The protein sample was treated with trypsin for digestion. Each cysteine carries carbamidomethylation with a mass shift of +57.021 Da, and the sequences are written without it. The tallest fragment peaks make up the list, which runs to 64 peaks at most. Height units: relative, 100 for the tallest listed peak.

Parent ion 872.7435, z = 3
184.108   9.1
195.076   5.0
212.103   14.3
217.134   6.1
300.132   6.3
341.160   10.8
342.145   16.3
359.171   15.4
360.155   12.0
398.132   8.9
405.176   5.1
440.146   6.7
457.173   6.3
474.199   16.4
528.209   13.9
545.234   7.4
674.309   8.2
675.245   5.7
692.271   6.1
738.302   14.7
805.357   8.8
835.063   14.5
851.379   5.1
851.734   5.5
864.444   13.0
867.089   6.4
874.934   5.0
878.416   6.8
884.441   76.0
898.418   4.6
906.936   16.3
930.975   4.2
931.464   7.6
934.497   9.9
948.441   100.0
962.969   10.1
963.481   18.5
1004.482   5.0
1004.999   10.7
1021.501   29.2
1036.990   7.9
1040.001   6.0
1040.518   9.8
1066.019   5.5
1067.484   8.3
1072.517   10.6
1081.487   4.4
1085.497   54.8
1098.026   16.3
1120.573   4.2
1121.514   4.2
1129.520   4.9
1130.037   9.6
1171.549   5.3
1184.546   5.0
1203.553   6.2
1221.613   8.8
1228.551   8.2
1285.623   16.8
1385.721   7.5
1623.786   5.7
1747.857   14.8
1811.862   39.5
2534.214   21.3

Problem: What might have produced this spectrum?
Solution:
1. NPFDAM(+15.99)LGNQQVTVHPIGGACM(+15.99)AR (confidence 0.99)

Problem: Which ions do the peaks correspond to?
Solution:
184.11 → a2
195.08 → b2-NH3
212.10 → b2
300.13 → int GNQ
341.16 → b3-H2O
342.15 → b3-NH3
359.17 → b3
360.16 → int PFD
457.17 → b4-NH3
474.20 → b4
528.21 → b5-NH3
545.23 → b5
675.25 → b6-NH3
692.27 → b6
738.30 → y7
805.36 → b7
851.38 → y8
884.44 → y9-CH4SO
930.98 → y18-CH4SO²⁺
948.44 → y9
962.97 → y18²⁺
1021.50 → y10-CH4SO
1085.50 → y10
1120.57 → y11-CH4SO
1129.52 → y21²⁺
1221.61 → y12-CH4SO
1285.62 → y12
1623.79 → y15-NH3
1747.86 → y17-CH4SO
1811.86 → y17

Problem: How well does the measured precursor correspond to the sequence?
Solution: Calc. m/z 872.7420, error +1.7 ppm.

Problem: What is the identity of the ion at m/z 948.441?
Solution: The peak at m/z 948.441 is the ion y9, which here means the last 9 residues (PIGGACMAR), charge 1+.

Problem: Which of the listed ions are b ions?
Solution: b2, b3, b4, b5, b6 and b7.

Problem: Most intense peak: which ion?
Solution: m/z 948.441 corresponds to y9, i.e. the last 9 residues (PIGGACMAR), charge 1+.